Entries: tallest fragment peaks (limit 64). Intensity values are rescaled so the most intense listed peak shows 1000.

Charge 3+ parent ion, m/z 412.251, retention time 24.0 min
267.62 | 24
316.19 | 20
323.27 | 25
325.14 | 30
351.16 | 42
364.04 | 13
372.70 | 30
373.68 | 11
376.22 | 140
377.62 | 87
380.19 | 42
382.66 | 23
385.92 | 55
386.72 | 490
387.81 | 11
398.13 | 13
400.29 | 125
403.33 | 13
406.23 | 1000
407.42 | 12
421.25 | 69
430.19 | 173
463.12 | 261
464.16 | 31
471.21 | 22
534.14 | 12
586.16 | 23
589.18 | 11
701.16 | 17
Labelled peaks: {"y1 +K[TMT6plex]": 376.22, "y2 +S": 463.12, "y3²⁺ +A": 267.62, "y4²⁺ +D": 325.14, "y5²⁺ +D": 382.66, "b2 +K[TMT6plex]L": 471.21, "b3 +D": 586.16, "b4²⁺ +D": 351.16, "b5²⁺ +A": 386.72, "b5-H2O²⁺": 377.62, "b6-H2O²⁺": 421.25, "b6²⁺ or y6-H2O²⁺": 430.19, "parent-H2O³⁺": 406.23, "y2 13C": 464.16}
Best hit: K[TMT6plex]LDDASK[TMT6plex]
Match confidence: possible
Alternative assignments: [TMT6plex]-KLDDASK[TMT6plex] - unlikely
Observed mass: 1233.731 Da

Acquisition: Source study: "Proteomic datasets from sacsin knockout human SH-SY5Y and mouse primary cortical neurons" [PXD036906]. The material is from Mus musculus. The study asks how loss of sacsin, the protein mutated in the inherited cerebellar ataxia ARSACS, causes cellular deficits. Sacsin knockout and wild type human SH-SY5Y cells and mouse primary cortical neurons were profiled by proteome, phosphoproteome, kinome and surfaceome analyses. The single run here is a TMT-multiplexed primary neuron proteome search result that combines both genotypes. Lysates acetone precipitated, reduced, alkylated, trypsin digested, TMT labelled and mixed, high pH reversed-phase fractionated into 24 concatenated fractions; nanoLC C18 on Orbitrap Fusion Lumos in SPS-MS3 mode. The proteins were cleaved with trypsin. Which fragmentation method? CID. Fragment tolerance: 0.5 m/z.